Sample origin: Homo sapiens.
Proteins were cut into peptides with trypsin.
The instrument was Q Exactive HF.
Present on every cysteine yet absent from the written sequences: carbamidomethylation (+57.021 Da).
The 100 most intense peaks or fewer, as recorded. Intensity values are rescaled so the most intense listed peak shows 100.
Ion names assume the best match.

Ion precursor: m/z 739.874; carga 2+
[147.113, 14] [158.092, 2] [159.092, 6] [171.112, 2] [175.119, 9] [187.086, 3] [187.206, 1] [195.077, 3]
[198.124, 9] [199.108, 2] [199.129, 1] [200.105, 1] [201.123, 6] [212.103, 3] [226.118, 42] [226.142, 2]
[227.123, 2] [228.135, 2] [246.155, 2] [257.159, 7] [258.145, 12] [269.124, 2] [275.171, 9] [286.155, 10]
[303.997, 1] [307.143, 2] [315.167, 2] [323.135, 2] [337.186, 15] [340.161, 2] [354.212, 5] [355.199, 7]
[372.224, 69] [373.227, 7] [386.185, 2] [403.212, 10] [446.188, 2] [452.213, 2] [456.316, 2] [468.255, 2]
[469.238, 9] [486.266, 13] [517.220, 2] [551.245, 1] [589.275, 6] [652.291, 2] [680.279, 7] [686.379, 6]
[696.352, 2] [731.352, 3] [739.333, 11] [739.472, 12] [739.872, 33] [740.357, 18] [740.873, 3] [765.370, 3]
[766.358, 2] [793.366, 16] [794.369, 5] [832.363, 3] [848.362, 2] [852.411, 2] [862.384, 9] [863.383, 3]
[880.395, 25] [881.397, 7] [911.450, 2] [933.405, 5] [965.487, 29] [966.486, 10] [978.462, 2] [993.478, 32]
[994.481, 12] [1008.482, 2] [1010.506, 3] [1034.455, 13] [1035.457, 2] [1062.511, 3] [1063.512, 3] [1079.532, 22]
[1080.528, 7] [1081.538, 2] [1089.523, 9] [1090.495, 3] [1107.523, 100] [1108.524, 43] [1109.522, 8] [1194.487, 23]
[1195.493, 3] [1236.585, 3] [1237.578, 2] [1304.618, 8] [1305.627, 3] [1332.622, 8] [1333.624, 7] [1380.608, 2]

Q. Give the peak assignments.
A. 147.113 y1 +K, 275.171 y2 +Q, 372.224 y3 +P, 486.266 y4 +N, 686.379 y6 +SI, 517.220 b4, 680.279 b5 +Y, 793.366 b6 +L, 880.395 b7 +S, 993.478 b8 +I, 1107.523 b9 +N, 1332.622 b11 +PQ, 257.159 y2-H2O, 258.145 y2-NH3, 354.212 y3-H2O, 355.199 y3-NH3, 468.255 y4-H2O, 469.238 y4-NH3, 269.124 b2-NH3, 340.161 b3-NH3, 862.384 b7-H2O, 1090.495 b9-NH3, 765.370 a6, 965.487 a8, 1079.532 a9, 731.352 p-NH3 2+, 739.872 p 2+, 198.124 PQ-CO internal, 201.123 LS internal, 212.103 NP internal, 226.118 PQ internal, 228.135 IN internal, 315.167 SIN internal, 199.129 PQ-CO internal M+1, 227.123 PQ internal M+1, 373.227 y3 M+1, 794.369 b6 M+1, 863.383 b7-H2O M+1, 881.397 b7 M+1, 966.486 a8 M+1, 994.481 b8 M+1, 1080.528 a9 M+1, 1081.538 a9 M+2, 1108.524 b9 M+1, 1109.522 b9 M+2, 1333.624 b11 M+1

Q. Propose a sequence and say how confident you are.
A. ERACYLSINPQK (0.98)

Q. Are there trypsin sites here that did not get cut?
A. The count is 1, after R2.